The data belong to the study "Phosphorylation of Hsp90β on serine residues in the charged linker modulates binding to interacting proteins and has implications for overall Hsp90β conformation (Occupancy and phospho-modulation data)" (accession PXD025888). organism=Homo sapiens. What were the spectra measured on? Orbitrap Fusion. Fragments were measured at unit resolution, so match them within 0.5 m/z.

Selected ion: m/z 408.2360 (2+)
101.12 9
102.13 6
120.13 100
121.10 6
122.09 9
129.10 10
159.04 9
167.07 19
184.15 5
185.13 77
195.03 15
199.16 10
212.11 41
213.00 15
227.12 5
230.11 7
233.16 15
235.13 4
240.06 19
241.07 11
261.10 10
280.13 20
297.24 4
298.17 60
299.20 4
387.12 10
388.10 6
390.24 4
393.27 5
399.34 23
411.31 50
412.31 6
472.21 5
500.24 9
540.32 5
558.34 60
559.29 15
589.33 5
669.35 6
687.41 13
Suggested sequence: GAEFLLR[+10.0083] (prob. 99%)
Modifications: a heavy SILAC label on R7
Elemental formula: C31[13C]6H60N6[15N]4O10
Calculated monoisotopic mass: 814.4577 Da
Mass error: -0.3 ppm
Backbone bonds with an ion: 5 of 6
Peak annotations: 185.13 -> y(1); 298.17 -> y(2); 411.31 -> y(3); 558.34 -> y(4); 687.41 -> y(5); 129.10 -> b(2); 167.07 -> y(1)-H2O; 393.27 -> y(3)-H2O; 540.32 -> y(4)-H2O; 669.35 -> y(5)-H2O; 240.06 -> b(3)-H2O; 387.12 -> b(4)-H2O; 500.24 -> b(5)-H2O; 101.12 -> a(2); 230.11 -> a(3); 280.13 -> y(2)-H2O or y(4)++; 399.34 -> precursor-H2O++; 120.13 -> imm F; 412.31 -> y(3) iso1; 559.29 -> y(4) iso1